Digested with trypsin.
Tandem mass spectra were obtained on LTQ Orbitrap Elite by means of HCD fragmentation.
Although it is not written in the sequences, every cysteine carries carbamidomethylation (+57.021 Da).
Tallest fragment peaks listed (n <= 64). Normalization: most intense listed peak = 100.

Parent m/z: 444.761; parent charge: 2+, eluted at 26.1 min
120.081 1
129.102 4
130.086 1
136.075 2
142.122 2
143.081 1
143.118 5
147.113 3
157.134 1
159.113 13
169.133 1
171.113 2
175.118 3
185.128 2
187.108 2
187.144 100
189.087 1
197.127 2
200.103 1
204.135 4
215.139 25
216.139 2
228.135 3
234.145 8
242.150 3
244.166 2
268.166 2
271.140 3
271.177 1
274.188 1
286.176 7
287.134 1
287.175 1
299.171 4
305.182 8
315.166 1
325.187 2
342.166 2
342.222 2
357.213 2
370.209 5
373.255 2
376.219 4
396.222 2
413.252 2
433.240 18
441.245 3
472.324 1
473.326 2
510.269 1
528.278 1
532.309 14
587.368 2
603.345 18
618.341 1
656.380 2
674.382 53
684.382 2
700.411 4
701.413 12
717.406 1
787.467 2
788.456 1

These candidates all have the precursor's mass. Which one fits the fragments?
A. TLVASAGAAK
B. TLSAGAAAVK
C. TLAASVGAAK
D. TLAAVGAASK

Best fit: D
How many b and y ions does each candidate match? 4 for A, 4 for B, 8 for C and 12 for D.

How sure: 0.99
Fragment matches:
m/z 129.10: y1-H2O
m/z 130.09: y1-NH3
m/z 143.08: AA internal
m/z 143.12: AV-CO internal
m/z 147.11: y1
m/z 157.13: LA-CO internal
m/z 171.11: AV internal
m/z 185.13: LA internal
m/z 187.14: a2
m/z 197.13: b2-H2O
m/z 200.10: GAA internal
m/z 215.14: b2
m/z 228.14: AVG internal
m/z 234.15: y2
m/z 242.15: AAV internal
m/z 268.17: b3-H2O
m/z 286.18: b3
m/z 287.13: GAAS internal
m/z 287.18: y3-H2O
m/z 299.17: AAVG internal
m/z 305.18: y3
m/z 357.21: b4
m/z 376.22: y4
m/z 433.24: y5
m/z 532.31: y6
m/z 603.35: y7
m/z 674.38: y8
m/z 787.47: y9